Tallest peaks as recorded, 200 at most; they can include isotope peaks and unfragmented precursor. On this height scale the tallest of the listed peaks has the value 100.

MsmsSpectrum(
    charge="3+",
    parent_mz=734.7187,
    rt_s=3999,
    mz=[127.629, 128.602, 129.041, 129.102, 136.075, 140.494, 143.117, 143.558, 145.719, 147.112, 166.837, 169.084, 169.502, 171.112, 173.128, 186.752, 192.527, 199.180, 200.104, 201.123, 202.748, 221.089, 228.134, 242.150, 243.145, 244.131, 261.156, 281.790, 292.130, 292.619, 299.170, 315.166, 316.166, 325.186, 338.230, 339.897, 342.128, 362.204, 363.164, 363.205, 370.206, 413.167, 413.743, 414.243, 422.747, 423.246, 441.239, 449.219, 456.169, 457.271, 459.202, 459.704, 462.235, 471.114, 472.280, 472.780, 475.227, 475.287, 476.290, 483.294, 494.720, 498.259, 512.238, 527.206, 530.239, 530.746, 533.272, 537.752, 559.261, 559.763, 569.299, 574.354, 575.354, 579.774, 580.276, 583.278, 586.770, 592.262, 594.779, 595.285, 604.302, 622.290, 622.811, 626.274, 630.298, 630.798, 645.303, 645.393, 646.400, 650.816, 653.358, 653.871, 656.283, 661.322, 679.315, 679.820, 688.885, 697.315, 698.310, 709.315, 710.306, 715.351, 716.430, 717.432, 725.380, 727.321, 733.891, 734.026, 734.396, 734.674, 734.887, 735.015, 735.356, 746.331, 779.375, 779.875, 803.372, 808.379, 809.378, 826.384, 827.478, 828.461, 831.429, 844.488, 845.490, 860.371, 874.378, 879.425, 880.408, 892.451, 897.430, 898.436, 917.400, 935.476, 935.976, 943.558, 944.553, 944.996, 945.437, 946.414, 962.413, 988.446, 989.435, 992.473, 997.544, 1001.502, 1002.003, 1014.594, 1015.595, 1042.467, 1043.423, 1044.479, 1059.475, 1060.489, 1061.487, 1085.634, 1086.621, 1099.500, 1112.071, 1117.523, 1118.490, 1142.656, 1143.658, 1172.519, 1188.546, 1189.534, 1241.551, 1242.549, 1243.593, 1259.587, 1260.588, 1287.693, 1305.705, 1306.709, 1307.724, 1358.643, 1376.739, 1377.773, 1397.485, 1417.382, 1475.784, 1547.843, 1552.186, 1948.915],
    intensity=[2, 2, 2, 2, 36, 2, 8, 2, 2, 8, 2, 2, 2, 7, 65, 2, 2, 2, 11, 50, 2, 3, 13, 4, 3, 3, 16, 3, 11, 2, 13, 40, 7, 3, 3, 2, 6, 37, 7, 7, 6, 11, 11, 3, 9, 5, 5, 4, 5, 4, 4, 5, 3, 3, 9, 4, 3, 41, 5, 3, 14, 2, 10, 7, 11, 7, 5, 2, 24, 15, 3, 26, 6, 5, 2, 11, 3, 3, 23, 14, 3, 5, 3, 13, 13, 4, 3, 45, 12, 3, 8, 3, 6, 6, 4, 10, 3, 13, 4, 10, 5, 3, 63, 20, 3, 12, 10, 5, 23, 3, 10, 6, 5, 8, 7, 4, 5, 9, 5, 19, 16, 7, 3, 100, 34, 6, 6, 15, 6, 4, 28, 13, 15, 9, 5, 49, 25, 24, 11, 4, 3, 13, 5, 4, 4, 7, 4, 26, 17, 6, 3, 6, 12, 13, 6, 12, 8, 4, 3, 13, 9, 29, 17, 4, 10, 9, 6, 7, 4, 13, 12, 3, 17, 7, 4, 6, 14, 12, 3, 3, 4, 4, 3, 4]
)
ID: SINPDEAVAYGAAVQAAVLTNK (high, 99%)
PTMs: none | Formula: C96H156N26O33 | Precursor mass error: +0.7 ppm | Intensity explained: 66% | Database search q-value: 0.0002 | Source protein: Ribosome-associated molecular chaperone sks2 (sks2, Q10284) | Position in protein: 364-385 | Organism: Schizosaccharomyces pombe
Marked peaks:
- 844.488: y8
- 173.128: a2
- 716.430: y7
- 201.123: b2
- 943.558: y9
- 645.393: y6
- 475.287: y4
- 315.166: b3
- 362.204: y3
- 136.075: imm(Y)
- 845.490: y8 iso1
- 1142.656: y12
- 897.430: b9
- 574.354: y5
- 1014.594: y10
- 717.432: y7 iso1
- 826.384: b8
- 1015.595: y10 iso1
- 1143.658: y12 iso1
- 1305.705: y13
- 261.156: y2
- 879.425: b9-H2O
- 1376.739: y14
- 1259.587: b13
- 299.170: internal AVQ
- 1117.523: b11
- 228.134: internal IN
- 1060.489: b10
- 898.436: b9 iso1
- 1085.634: y11
- 727.321: b7
- 646.400: y6 iso1
- 1260.588: b13 iso1
- 413.167: internal PDEA
- 413.743: y8-H2O 2+
- 292.130: internal AYG
- 200.104: internal QA
- 512.238: internal PDEAV
- 709.315: b7-H2O
- 1188.546: b12
- 808.379: b8-H2O
- 472.280: y9 2+
- 935.476: y19-H2O 2+
- 422.747: y8 2+
- 147.112: y1
- 653.358: y13 2+
- 143.117: internal AV-CO
- 171.112: internal AV
- 1242.549: b13-NH3
- 1306.709: y13 iso1
- 363.164: internal AYGA
- 316.166: b3 iso1
- 363.205: y3 iso1
- 1001.502: y20 2+
- 656.283: b6
- 342.128: internal PDE
- 880.408: b9-NH3
- 1358.643: b14
- 575.354: y5 iso1
- 1061.487: b10 iso1
- 370.206: internal AAVQ
- 1042.467: b10-H2O
- 476.290: y4 iso1
- 710.306: b7-NH3
- 456.169: internal NPDE
- 423.246: y8 2+ iso1
- 809.378: b8-H2O iso1
- 935.976: y19-H2O 2+ iso1
- 472.780: y9 2+ iso1
- 1002.003: y20 2+ iso1
- 1099.500: b11-H2O
- 1307.724: y13 iso2
- 242.150: internal AVA
- 457.271: y4-H2O
- 414.243: y8-H2O 2+ iso1
- 325.186: internal INP
- 244.131: y2-NH3
- 221.089: internal YG
- 243.145: y2-H2O
- 688.885: y14 2+
- 1287.693: y13-H2O
- 129.102: y1-H2O

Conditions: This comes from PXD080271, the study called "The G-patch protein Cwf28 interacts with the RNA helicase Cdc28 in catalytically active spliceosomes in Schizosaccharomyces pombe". Sampled organism(s): Schizosaccharomyces pombe. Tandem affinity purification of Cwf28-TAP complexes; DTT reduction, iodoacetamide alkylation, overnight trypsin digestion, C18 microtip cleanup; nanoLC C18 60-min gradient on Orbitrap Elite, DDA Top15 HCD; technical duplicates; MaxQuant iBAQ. Experimental condition: strain: h- cwf28-TAP::KanMX4; genotype: Cwf28 C-terminally TAP-tagged; material: tandem affinity purification eluate from cells; treatment: bait: Cwf28-TAP; medium: YE + 5S, 32 °C; extract: tandem affinity purification, tryptic digest. Cleaved with trypsin. Spectra from LTQ Orbitrap Elite, fragmentation method HCD.